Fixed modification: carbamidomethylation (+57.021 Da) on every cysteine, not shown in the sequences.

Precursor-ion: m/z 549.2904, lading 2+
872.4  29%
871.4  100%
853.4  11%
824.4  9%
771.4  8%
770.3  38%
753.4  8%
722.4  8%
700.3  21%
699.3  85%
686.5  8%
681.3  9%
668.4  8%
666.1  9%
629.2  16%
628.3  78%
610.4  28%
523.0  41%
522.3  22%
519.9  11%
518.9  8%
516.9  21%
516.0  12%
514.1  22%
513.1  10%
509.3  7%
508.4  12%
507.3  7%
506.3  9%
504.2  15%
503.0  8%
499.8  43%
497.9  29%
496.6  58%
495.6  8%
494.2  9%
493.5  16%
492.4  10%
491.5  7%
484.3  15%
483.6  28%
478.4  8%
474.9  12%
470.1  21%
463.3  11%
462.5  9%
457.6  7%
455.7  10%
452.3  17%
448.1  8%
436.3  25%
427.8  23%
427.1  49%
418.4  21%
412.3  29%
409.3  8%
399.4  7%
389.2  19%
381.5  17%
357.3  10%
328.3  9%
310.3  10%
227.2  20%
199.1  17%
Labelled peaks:
ion	m/z
y8+	871.4
y6+	699.3
y5+	628.3
y7+	770.3
y3+	412.3
y8+ M+1	872.4
y8++	436.3
y6+ M+1	700.3
b2+	227.2
b5-H2O+	452.3
a2+	199.1
y5+ M+1	629.2
y8-H2O+	853.4
y6-H2O+	681.3
b3+	328.3
y7+ M+1	771.4
b7+	686.5
b7-H2O+	668.4
b4+	399.4
Best hit: ILTAATDACR[Label:13C(6)]
Probability correct: 99%
Chemical formula: C38[13C]6H78N14O16S
Theoretical neutral mass: 1096.5642 Da
Precursor error: +1.8 ppm
Matched intensity: 42%
Cleavages seen: 5 of 9
Protein match: Rapamycin-insensitive companion of mTOR (RICTOR, Q6R327)
Residues: 720-729
Organism: Homo sapiens
Residues the ladder does not order: T6-D7, A8-R10

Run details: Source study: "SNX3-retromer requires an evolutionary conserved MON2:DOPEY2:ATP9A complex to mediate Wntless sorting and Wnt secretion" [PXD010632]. Material from Homo sapiens was analysed. The study identifies interaction partners of the retromer-associated sorting nexin SNX3 in human cells to understand how SNX3-retromer sorts the Wnt chaperone Wntless. GFP, GFP-SNX3 and GFP-SNX12 expressing RPE-1 cells were SILAC-labelled, immunoisolated with GFP traps, pooled and analysed together in one multiplexed LC-MS/MS dataset. Sample details: strain: RPE-1; material: cell lysate; extract: GFP nanotrap immunoprecipitation; silac channels: GFP (light), GFP-SNX3 (medium), GFP-SNX12 (heavy). Proteolytic enzyme: trypsin. The mass spectrometer used was LTQ Orbitrap Velos, with CID as the fragmentation method. Fragment tolerance: 0.5 m/z.